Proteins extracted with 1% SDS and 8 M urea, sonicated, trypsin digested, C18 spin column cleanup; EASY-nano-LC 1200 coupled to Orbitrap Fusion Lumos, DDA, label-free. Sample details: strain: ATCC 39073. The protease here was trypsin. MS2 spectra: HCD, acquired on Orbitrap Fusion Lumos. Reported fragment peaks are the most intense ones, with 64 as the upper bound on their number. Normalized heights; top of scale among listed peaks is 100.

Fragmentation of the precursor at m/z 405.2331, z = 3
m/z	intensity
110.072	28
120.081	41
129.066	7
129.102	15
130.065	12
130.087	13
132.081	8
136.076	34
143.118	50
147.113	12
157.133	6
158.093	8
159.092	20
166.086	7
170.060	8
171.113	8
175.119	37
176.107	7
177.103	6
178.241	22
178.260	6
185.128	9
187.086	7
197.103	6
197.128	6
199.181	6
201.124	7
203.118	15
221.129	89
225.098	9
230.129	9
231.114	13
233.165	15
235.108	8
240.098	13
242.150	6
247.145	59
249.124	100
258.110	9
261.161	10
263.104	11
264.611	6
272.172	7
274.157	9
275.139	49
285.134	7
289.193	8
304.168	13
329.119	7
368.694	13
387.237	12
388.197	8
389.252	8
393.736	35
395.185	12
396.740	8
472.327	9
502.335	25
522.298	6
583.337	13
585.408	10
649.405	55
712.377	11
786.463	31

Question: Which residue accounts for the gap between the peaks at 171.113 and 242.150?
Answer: The gap is 71.037, which matches alanine (A), residue mass 71.037.

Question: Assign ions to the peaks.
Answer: y1 = 175.119; y3 = 389.252; y4 = 502.335; y5 = 649.405; y6 = 786.463; y6^2+ = 393.736; y8^2+ = 522.298; b2 = 171.113; b3 = 242.150; y1-17 = 158.093; a2 = 143.118; AWH internal = 395.185; immonium H = 110.072; immonium F = 120.081; immonium W = 159.092

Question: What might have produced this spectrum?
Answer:
1. AVAWHFLLTR | 99%

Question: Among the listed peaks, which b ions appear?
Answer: b2 and b3.

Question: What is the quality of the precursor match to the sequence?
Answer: The calculated m/z is 405.2329, so the error is +0.6 ppm.

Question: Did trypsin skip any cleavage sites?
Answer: No.